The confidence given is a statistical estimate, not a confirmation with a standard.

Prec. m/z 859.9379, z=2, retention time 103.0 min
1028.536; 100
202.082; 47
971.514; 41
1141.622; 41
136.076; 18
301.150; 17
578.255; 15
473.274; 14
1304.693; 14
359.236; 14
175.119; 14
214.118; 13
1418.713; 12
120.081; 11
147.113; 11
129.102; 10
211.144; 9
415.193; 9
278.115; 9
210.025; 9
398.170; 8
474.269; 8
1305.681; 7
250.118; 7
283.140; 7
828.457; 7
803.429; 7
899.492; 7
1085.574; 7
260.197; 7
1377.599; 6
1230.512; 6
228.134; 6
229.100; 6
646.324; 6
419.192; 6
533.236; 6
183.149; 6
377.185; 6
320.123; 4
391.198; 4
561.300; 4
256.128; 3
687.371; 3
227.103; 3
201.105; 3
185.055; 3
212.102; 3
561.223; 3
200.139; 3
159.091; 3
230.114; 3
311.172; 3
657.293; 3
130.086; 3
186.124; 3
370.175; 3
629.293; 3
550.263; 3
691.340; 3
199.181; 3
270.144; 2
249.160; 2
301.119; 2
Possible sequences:
- SNVNYLGPASIEDIAR 0.99
Modified residues: none
Error: -1.3 ppm
Explained intensity: 65%
Cleavages seen: 10 of 15
From protein: glutathione-specific gamma-glutamylcyclotransferase (LOC100305985, C6SXG9)
Position in protein: 122-137
Organism: Glycine max
Peaks accounted for: imm(Y) at 136.076, y(1) at 175.119, b(2)-NH3 at 185.055, NV-CO internal at 186.124, b(2) at 202.082, NV internal at 214.118, NY-CO internal at 250.118, PAS internal at 256.128, NY internal at 278.115, b(3)-H2O at 283.140, b(3) at 301.150, y(3) at 359.236, NYL internal at 391.198, b(4)-NH3 at 398.170, b(4) at 415.193, y(4) at 474.269, a(5) at 550.263, b(5) at 578.255, b(6) at 691.340, y(7) at 803.429, y(9) at 971.514, y(10) at 1028.536, y(11) at 1141.622, y(12) at 1304.693

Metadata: The analysed material came from Glycine max. Recorded for this sample: material: leaf; setting: growth chamber, vermiculite; time: 28 days after planting. Peptides were generated by digestion with trypsin. The mass spectrometer used for acquisition was Q Exactive HF.